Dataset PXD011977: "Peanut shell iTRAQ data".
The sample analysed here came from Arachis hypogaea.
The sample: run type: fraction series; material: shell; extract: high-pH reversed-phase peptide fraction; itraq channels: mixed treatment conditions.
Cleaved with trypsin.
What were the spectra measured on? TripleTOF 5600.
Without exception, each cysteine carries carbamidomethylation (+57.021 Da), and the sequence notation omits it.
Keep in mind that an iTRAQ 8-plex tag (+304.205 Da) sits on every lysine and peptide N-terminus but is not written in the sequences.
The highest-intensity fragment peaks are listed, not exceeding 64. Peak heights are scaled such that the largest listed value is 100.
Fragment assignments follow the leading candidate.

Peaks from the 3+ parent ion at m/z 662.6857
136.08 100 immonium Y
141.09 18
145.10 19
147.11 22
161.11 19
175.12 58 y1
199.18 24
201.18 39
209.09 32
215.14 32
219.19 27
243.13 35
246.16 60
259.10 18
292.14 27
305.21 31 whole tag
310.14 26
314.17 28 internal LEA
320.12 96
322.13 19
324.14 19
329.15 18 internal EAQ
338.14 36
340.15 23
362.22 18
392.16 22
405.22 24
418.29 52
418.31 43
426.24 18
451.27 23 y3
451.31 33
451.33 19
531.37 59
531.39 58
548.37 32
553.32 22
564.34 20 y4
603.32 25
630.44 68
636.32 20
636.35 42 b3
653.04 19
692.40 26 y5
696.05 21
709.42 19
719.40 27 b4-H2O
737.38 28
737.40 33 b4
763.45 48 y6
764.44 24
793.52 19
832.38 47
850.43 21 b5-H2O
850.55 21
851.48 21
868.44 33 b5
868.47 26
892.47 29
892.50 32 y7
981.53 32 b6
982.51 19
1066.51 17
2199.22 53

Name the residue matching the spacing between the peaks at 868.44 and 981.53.
The spacing comes out at 113.09. That corresponds to leucine or isoleucine (L/I), residue mass 113.08.

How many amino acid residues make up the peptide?
14 residues long.

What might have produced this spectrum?
TTETMLLEAQILYR, 99%